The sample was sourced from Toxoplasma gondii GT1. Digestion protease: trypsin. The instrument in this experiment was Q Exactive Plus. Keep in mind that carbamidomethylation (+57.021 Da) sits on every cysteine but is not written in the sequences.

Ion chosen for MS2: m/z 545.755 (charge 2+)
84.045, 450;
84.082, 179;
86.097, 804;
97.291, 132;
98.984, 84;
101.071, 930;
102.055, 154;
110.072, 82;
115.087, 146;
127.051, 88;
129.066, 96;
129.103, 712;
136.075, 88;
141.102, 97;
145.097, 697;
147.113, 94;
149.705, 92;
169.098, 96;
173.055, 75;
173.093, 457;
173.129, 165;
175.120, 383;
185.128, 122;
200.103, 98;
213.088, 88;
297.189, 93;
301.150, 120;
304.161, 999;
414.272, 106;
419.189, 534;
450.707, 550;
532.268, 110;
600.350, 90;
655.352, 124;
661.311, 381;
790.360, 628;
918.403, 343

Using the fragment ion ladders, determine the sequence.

The precursor ion (m/z 545.755, charge 2+) has a neutral mass of 1089.495 Da.

From the C-terminus, the y series, with water plus one proton (19.018) as its origin:
y1 175.120: +156.102 = R
y2 304.161: +129.041 = E
y3 419.189: +115.028 = D
y4 532.268: +113.079 = L/I
y5 661.311: +129.043 = E
y6 790.360: +129.049 = E
y7 918.403: +128.043 = Q
Last y ion to MH+: 172.10 = a mass that would fit A + T

The b ladder begins at 1.007 (a proton) and is read from the N-terminus:
b2 173.093: +172.086 = a mass that would fit A + T
b3 301.150: +128.057 = Q

Putting the steps together: [gap 172.086]QEELDER. This is not a full sequence. I and L are not distinguished.

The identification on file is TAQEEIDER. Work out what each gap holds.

The gap of 172.086 is TA, calculated 172.085.
Peptide mass: 1089.494 Da (calculated).

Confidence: 0.99
Labelled peaks: 84.045 = E-H2O immonium | 86.097 = L/I immonium | 101.071 = Q immonium | 102.055 = E immonium | 145.097 = a2 | 173.093 = b2 | 175.120 = y1 | 200.103 = int AQ | 301.150 = b3 | 304.161 = y2 | 419.189 = y3 | 450.707 = y7-H2O²⁺ | 532.268 = y4 | 661.311 = y5 | 790.360 = y6 | 918.403 = y7